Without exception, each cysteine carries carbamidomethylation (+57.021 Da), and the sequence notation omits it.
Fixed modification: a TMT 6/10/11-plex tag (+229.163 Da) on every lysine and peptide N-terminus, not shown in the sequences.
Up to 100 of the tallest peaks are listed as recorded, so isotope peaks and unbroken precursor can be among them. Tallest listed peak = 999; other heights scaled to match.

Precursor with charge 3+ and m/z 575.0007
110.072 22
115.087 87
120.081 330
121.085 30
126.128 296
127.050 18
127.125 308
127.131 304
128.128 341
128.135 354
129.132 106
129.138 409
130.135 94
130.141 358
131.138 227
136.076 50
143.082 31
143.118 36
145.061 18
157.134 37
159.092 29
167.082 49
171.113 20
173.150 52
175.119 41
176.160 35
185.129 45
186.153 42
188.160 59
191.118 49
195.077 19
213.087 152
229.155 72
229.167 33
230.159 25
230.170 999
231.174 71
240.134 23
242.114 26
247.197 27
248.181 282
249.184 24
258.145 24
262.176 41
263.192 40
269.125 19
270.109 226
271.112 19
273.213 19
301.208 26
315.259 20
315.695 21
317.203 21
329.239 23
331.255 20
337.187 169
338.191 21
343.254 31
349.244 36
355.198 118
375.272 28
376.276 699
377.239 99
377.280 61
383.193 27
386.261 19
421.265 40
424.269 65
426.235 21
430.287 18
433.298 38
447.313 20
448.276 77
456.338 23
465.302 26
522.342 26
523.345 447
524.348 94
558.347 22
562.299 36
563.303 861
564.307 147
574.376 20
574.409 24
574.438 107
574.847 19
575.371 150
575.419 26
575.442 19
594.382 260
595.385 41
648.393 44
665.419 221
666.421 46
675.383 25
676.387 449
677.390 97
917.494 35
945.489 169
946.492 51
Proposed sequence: FADLPN[Deamidated]GIAAFK
Conf.: near certain, 99%
Modifications: deamidation on N6
Formula: C76[13C]8H129N15[15N]2O21
Calculated monoisotopic mass: 1721.9758 Da
Cleavages seen: 9 of 11
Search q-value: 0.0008
Peak identities: 115.09 int. AA-CO; 120.08 immonium F; 121.09 immonium F M+1; 126.13 tag reporter; 127.13 tag reporter; 127.13 tag reporter; 128.13 tag reporter; 128.14 tag reporter; 129.13 tag reporter; 129.14 tag reporter; 130.14 tag reporter; 130.14 tag reporter; 131.14 tag reporter; 143.08 int. AA; 143.12 int. GI-CO; 157.13 int. IA-CO; 171.11 int. GI; 185.13 int. IA; 213.09 int. PN[Deamidated]; 230.17 intact tag; 231.17 intact tag M+1; 262.18 y2^2; 270.11 int. PN[Deamidated]G; 271.11 int. PN[Deamidated]G M+1; 349.24 a1; 376.28 y1; 377.24 b1; 377.28 y1 M+1; 383.19 int. LPN[Deamidated]G; 448.28 b2; 523.35 y2; 524.35 y2 M+1; 563.30 b3; 564.31 b3 M+1; 594.38 y3; 595.39 y3 M+1; 648.39 y4-NH3; 665.42 y4; 666.42 y4 M+1; 676.39 b4; 677.39 b4 M+1; 917.49 a7; 945.49 b7; 946.49 b7 M+1

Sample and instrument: Taxon: Emiliania huxleyi. Digestion of the proteins employed trypsin. MS2 spectra: HCD, acquired on Q Exactive HF.